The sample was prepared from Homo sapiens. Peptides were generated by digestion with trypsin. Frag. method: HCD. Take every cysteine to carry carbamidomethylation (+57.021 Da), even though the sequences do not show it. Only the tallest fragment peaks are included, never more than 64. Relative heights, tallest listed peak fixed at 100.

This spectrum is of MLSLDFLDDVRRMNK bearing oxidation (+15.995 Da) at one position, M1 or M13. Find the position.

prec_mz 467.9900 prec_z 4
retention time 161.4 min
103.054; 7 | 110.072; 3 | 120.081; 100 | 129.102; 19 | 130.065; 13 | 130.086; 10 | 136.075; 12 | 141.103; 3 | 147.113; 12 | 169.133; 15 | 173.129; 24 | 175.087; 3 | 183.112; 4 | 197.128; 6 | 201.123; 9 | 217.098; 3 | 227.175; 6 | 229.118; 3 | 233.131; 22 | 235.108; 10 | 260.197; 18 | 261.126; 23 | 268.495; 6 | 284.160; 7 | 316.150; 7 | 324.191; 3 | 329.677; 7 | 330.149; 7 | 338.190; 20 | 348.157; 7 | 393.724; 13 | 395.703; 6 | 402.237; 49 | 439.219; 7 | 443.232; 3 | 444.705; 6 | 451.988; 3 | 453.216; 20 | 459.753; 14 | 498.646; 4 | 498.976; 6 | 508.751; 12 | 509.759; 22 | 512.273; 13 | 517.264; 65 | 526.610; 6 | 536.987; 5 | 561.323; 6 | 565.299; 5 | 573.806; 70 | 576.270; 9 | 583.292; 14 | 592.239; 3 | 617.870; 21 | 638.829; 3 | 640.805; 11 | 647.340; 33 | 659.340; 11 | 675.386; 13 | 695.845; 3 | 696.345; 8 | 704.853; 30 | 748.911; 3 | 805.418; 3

The ions y6++ at 402.237, y8++ at 517.264 and y9++ at 573.806 fit M1 and not M13. The peptide is M[+15.9949]LSLDFLDDVRRMNK; the site is M1.

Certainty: confident, 99%
What each peak is:
120.081 → imm(F)
129.102 → y1-H2O
130.086 → y1-NH3
147.113 → y1
173.129 → LS-CO internal
183.112 → LS-H2O internal
197.128 → b2-CH4SO
201.123 → LS internal
229.118 → LD internal
233.131 → a2
261.126 → b2
268.495 → y6+++
284.160 → b3-CH4SO
316.150 → SLD internal
330.149 → b3-H2O
348.157 → b3
393.724 → y6-NH3++
402.237 → y6++
443.232 → b4-H2O
451.988 → precursor-CH4SO++++
459.753 → y7++
508.751 → y8-NH3++
512.273 → b5-CH4SO
517.264 → y8++
573.806 → y9++
576.270 → b5
638.829 → y10-NH3++
647.340 → y10++
659.340 → b6-CH4SO
695.845 → y11-H2O++
696.345 → y11-NH3++
704.853 → y11++